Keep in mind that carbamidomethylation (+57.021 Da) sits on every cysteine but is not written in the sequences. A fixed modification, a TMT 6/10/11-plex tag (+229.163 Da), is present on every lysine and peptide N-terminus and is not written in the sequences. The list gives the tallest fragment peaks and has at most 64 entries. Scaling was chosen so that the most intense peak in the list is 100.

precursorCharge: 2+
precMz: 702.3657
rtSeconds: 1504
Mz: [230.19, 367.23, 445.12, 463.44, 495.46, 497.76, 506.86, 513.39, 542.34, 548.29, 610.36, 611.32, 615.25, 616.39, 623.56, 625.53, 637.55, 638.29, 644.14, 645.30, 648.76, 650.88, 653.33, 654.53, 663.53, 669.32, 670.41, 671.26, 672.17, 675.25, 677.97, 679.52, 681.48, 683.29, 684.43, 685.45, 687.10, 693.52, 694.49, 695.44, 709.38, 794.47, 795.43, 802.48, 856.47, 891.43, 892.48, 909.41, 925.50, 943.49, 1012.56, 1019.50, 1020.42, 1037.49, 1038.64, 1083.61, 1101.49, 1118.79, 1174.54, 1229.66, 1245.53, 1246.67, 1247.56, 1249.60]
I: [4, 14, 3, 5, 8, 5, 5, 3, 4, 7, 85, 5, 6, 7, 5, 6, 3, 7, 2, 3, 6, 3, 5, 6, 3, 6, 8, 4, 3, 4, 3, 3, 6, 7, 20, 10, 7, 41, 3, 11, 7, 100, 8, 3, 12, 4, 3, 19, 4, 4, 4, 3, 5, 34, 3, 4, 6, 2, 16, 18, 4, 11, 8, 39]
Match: HQDVFSSAQR
Certainty: almost certain, 99%
Chemical formula: C57[13C]4H95N18[15N]O19 | Share of listed intensity explained: 61% | Protein's organism: Homo sapiens | Precursor neutral mass: 1402.717 Da | Residues whose order the peaks leave open: S7-A8
Peak annotations: 367.23: b1, 548.29: y5, 610.36: b3, 611.32: b3 isotope, 681.48: a4, 693.52: prec-H2O++, 695.44: y6, 709.38: b4, 794.47: y7, 795.43: y7 isotope, 856.47: b5, 891.43: y8-H2O, 909.41: y8, 925.50: b6-H2O, 943.49: b6, 1012.56: b7-H2O, 1019.50: y9-H2O, 1020.42: y9-NH3, 1037.49: y9, 1038.64: y9 isotope, 1083.61: b8-H2O, 1101.49: b8, 1229.66: b9

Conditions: Material from Homo sapiens was analysed. The sample: fraction: 17. The peptides result from digestion with trypsin. Mass spectrometer: Orbitrap Fusion Lumos. Fragmentation method: CID. Low-resolution MS/MS; allow 0.5 m/z on fragment masses.